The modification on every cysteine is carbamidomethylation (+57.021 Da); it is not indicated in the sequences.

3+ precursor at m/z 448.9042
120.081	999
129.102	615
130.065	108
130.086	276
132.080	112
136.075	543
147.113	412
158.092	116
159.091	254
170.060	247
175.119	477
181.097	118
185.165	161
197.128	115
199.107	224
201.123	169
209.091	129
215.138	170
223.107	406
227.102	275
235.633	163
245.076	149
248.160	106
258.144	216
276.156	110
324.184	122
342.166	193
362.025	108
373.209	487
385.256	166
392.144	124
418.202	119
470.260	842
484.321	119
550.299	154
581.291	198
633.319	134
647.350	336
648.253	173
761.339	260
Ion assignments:
| m/z | ion |
|---|---|
| 147.11 | y1 |
| 276.16 | y2 |
| 373.21 | y3 |
| 470.26 | y4 |
| 235.63 | y4^2+ |
| 633.32 | b5 |
| 129.10 | y1-H2O |
| 130.09 | y1-NH3 |
| 258.14 | y2-H2O |
| 581.29 | y5-H2O |
| 392.14 | int(DEF) |
| 120.08 | imm. F |
Proposed peptide: IKDEFLEPPEK - 99%
Modified residues: none
Formula: C62H97N13O20
Mass error: -4.8 ppm
Share of listed intensity explained: 45%
Protein match: RING finger protein 17 (Rnf17, Q99MV7)
Protein positions: 802-812
Organism: Mus musculus
Measured neutral mass: 1343.691 Da
Order not shown by the fragments: I1-F5, L6-E7

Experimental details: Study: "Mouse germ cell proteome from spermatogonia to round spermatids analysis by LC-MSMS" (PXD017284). organism=Mus musculus. The sample: material: male germ cells; time: round spermatids; fraction: fraction 1. Enzyme used for proteolysis: trypsin. Precursors were fragmented using HCD; instrument: Q Exactive HF.